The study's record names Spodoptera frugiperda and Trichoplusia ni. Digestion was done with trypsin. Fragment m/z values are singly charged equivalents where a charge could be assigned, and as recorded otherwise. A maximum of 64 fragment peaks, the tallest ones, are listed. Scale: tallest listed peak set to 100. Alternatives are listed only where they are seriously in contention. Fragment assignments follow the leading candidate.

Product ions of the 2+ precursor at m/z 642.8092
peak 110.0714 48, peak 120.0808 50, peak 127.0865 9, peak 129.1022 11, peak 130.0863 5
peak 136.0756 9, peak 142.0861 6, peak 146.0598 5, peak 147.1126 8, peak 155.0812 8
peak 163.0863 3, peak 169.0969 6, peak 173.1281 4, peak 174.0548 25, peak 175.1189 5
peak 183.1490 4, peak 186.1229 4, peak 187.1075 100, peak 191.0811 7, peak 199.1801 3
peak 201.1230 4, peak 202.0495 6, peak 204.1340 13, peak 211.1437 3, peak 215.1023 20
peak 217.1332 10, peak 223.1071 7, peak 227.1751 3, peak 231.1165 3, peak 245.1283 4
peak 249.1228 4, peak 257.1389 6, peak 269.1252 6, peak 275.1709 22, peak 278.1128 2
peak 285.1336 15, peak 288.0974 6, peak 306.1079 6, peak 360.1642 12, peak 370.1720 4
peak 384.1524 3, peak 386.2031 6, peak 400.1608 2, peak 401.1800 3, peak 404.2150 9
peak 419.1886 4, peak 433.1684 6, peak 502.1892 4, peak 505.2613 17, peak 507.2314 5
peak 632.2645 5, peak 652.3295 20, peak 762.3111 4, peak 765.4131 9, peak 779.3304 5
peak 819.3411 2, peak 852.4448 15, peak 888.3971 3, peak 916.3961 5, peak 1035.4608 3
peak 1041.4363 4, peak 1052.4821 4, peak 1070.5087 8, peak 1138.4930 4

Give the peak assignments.
- 147.1126: y1
- 204.1340: y2
- 275.1709: y3
- 404.2150: y4
- 505.2613: y5
- 652.3295: y6
- 765.4131: y7
- 852.4448: y8
- 1070.5087: y9
- 215.1023: b2
- 433.1684: b3
- 1138.4930: b10
- 129.1022: y1-H2O
- 130.0863: y1-NH3
- 186.1229: y2-H2O
- 386.2031: y4-H2O
- 502.1892: b4-H2O
- 187.1075: a2
- 173.1281: int(SL-CO)
- 201.1230: int(SL)
- 249.1228: int(FT)
- 278.1128: int(W(diox)S-CO)
- 288.0974: int(W(diox)S-H2O)
- 306.1079: int(W(diox)S)
- 401.1800: int(W(diox)SL-H2O)
- 419.1886: int(W(diox)SL)
- 120.0808: immonium F

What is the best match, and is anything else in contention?
DVW(diox)SLFTEAGK (fairly confident)

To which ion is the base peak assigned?
m/z 187.1075 is due to a2, that is, the first 2 residues (DV), charge 1+, minus CO.

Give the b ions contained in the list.
b2, b3 and b10.

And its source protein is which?
non-specific serine/threonine protein kinase (LOC118271889, A0A9R0ET48, Spodoptera frugiperda), residues 138 to 148 (other genes whose proteins hold it: 1).

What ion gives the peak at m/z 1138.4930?
The ion b10 accounts for m/z 1138.4930: the first 10 residues (DVWSLFTEAG), charge 1+.